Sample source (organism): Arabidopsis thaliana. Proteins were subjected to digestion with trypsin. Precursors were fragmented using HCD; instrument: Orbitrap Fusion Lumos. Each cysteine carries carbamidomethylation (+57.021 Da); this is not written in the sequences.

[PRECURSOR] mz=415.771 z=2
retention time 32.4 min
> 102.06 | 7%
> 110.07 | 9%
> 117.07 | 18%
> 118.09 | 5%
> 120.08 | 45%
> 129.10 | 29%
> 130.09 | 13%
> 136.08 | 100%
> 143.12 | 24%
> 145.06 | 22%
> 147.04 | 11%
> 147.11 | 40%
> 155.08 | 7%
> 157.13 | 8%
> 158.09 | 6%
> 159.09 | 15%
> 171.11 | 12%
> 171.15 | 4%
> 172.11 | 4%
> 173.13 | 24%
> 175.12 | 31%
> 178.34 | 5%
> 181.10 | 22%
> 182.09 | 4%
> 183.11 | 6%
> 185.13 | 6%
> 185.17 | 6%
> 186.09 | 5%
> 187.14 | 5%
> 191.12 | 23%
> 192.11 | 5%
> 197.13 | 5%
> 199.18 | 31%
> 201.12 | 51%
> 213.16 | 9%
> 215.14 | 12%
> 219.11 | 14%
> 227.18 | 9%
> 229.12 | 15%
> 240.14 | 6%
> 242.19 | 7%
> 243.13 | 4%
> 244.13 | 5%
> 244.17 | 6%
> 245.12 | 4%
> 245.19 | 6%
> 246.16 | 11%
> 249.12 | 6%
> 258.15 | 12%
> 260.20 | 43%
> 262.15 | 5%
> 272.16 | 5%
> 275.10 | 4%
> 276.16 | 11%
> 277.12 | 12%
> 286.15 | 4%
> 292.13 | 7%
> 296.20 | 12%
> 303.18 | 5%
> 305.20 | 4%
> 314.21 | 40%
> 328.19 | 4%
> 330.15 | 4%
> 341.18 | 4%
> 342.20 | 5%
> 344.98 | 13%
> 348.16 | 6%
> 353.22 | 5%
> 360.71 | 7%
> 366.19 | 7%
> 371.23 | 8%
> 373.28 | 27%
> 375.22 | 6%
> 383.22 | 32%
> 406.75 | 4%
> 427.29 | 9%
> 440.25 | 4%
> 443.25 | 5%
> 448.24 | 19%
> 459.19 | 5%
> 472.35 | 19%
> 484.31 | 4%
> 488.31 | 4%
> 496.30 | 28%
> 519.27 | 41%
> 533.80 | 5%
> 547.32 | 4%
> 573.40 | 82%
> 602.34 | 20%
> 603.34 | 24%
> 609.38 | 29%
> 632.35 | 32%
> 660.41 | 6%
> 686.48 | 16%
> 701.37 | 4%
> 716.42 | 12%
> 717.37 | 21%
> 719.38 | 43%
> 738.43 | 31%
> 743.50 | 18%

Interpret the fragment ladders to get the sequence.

The neutral mass calculated from the precursor m/z 415.771 and charge 2+ is 829.527 Da.

y ions read from the C-terminal end; the starting point is water plus a proton (19.018):
y1 147.11: +128.09 = K
y2 260.20: +113.09 = L/I
y3 373.28: +113.08 = L/I
y4 472.35: +99.07 = V
y5 573.40: +101.05 = T
y6 686.48: +113.08 = L/I
y7 743.50: +57.02 = G
Step from the final y ion to the whole peptide (MH+): 87.03 = S

From the N-terminus, the b series, with one proton (1.007) as its origin:
b2 145.06: +144.05 = a gap, perhaps G + S
b3 258.15: +113.09 = L/I

Match = SGITVILK, mass (calc.) = 829.527 Da. The ladders do not distinguish L from I.

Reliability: firm
Identified fragments: y1 at 147.11, y2 at 260.20, y3 at 373.28, y4 at 472.35, y5 at 573.40, y6 at 686.48, y7 at 743.50, b2 at 145.06, b3 at 258.15, y1-H2O at 129.10, y1-NH3 at 130.09, y2-H2O at 242.19, b3-H2O at 240.14, b4-H2O at 341.18, b5-H2O at 440.25, a2 at 117.07, internal-GIT at 272.16, internal-ITV-H2O at 296.20, internal-ITV at 314.21, internal-GITV at 371.23, internal-ITVI at 427.29
Likely interfering peptide: YQAFELIHAR (3+), giving y1 at 175.12, y2 at 246.16, b2 at 292.13, y3 at 383.22, y4 at 496.30, y5 at 609.38, y6 at 738.43